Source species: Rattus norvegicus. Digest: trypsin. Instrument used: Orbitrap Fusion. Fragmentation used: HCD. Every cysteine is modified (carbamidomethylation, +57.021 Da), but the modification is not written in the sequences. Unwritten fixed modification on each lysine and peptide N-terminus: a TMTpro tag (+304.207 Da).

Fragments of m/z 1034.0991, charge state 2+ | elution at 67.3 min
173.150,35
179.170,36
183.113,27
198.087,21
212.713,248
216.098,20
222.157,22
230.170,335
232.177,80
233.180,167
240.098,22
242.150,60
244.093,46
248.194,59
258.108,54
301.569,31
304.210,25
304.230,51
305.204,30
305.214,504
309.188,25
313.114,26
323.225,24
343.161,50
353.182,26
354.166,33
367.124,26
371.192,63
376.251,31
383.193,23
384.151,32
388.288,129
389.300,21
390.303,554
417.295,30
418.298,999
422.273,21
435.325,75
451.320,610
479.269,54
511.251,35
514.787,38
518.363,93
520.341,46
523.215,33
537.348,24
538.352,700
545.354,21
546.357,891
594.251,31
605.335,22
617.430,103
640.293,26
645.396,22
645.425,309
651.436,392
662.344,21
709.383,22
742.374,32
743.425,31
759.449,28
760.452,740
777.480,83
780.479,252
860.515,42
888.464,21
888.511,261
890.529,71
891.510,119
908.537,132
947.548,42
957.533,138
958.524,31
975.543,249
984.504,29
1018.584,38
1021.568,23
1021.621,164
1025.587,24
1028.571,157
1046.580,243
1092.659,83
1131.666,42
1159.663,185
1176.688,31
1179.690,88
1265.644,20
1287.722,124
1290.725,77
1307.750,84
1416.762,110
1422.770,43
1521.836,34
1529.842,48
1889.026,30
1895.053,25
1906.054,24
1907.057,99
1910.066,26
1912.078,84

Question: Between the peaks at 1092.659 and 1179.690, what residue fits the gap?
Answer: The two peaks differ by 87.031; this matches serine (S), residue mass 87.032.

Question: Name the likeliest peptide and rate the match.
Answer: LQVDQSALQELSK (very high, 99%)

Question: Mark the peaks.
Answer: 418.298 (b1), 546.357 (b2), 760.452 (b4), 538.352 (y2), 451.320 (y1), 390.303 (a1), 305.214 (tag ion), 651.436 (y3), 645.425 (b3), 888.511 (b5), 780.479 (y4), 975.543 (b6), 1046.580 (b7), 1159.663 (b8), 1021.621 (y6), 1028.571 (b7-H2O), 957.533 (b6-H2O), 908.537 (y5), 1287.722 (b9), 891.510 (y5-NH3), 1416.762 (b10), 617.430 (a3), 518.363 (a2), 1179.690 (y8), 1307.750 (y9), 1092.659 (y7), 1290.725 (y9-NH3), 890.529 (y5-H2O), 371.192 (int. LQE), 242.150 (int. LQ), 258.108 (int. QE), 343.161 (int. QVD), 1529.842 (b11), 520.341 (y2-H2O), 244.093 (int. DQ), 1422.770 (y10), 1131.666 (a8), 947.548 (a6), 860.515 (a5), 1018.584 (a7), 1521.836 (y11), 743.425 (b4-NH3), 958.524 (b6-NH3), 353.182 (int. LQE-H2O), 1025.587 (parent-NH3++), 240.098 (int. QE-H2O), 198.087 (int. QS-H2O), 216.098 (int. QS)

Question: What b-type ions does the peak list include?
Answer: b1, b2, b3, b4, b5, b6, b7, b8, b9, b10 and b11.

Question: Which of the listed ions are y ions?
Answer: y1, y2, y3, y4, y5, y6, y7, y8, y9, y10 and y11.

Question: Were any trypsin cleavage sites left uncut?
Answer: None were missed.

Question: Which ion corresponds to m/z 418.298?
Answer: The signal at m/z 418.298 is annotated b1: the first residue (L), charge 1+.